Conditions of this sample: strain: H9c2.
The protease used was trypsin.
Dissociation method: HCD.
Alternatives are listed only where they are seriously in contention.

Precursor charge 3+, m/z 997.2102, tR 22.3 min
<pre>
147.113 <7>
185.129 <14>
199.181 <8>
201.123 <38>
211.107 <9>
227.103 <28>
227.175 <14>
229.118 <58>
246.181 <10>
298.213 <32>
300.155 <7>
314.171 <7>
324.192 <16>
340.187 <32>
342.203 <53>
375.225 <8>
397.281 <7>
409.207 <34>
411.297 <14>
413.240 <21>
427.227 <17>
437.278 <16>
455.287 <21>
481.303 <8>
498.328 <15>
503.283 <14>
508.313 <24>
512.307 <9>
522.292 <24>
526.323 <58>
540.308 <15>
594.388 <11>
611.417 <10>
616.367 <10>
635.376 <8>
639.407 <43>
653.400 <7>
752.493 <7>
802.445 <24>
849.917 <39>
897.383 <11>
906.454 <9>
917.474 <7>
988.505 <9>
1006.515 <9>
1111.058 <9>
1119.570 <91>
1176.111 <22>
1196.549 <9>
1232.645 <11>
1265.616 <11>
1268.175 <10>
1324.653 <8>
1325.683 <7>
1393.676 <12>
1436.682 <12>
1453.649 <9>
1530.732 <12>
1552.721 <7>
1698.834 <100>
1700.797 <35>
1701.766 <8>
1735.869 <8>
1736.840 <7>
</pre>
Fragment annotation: y1 +K 147.113; y2 +V 246.181; y3 +E 375.225; y4 +Q 503.283; y5 +L 616.367; y6 +W 802.445; y7 +D 917.474; y8 +A 988.505; y10 +NY 1265.616; y11 +Q 1393.676; y12 +H 1530.732; y14 +PA 1698.834; y14++ 849.917; y15++ +I 906.454; y17++ +LS 1006.515; y19++ +PE 1119.570; y20++ +L 1176.111; y21++ +L 1232.645; y22++ +A 1268.175; b2 +EV 229.118; b3 +L 342.203; b4 +L 455.287; b5 +A 526.323; b6 +L 639.407; b7 +L 752.493; y19-NH3++ 1111.058; b2-H2O 211.107; b3-H2O 324.192; b4-H2O 437.278; b5-H2O 508.313; a2 201.123; a5 498.328; a6 611.417; LA internal 185.129; LL-CO internal 199.181; PE internal 227.103; LL internal 227.175; LLA internal 298.213; LPE internal 340.187; VLLA internal 397.281; LLAL internal 411.297
ID: EVLLALLPELSIPAHQNYADWLQEVK - 99%
Molecular formula: C139H217N33O40
Theoretical neutral mass: 2988.5961 Da
Explained intensity: 77%
Order not shown by the fragments: E1-V2, P8-E9, L10-S11, P13-A14, N17-Y18